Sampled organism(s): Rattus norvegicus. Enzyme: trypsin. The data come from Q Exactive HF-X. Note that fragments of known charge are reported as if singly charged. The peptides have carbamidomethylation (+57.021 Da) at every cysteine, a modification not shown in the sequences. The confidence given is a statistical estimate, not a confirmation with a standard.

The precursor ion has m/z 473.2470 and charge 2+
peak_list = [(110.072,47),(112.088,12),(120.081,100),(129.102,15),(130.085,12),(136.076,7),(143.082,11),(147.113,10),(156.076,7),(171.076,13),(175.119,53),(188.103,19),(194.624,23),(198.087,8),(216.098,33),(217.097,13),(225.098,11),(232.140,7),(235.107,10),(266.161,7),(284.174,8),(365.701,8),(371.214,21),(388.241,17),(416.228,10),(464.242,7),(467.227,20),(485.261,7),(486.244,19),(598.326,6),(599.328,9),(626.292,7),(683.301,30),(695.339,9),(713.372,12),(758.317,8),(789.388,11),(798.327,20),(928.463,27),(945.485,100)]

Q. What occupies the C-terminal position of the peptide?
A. R (arginine).

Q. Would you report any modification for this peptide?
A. No modifications to list.

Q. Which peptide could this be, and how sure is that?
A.
1. NTNIDGRR, probability 0.99

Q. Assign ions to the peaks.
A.
- imm(R-NH3), 112.088
- y1, 175.119
- a2, 188.103
- b2-H2O, 198.087
- b2, 216.098
- y6²⁺, 365.701
- y3-NH3, 371.214
- y3, 388.241
- y7²⁺, 416.228
- precursor-H2O²⁺, 464.242
- y4-H2O, 485.261
- y4-NH3, 486.244
- y5-NH3, 599.328
- y6-NH3, 713.372
- precursor, 945.485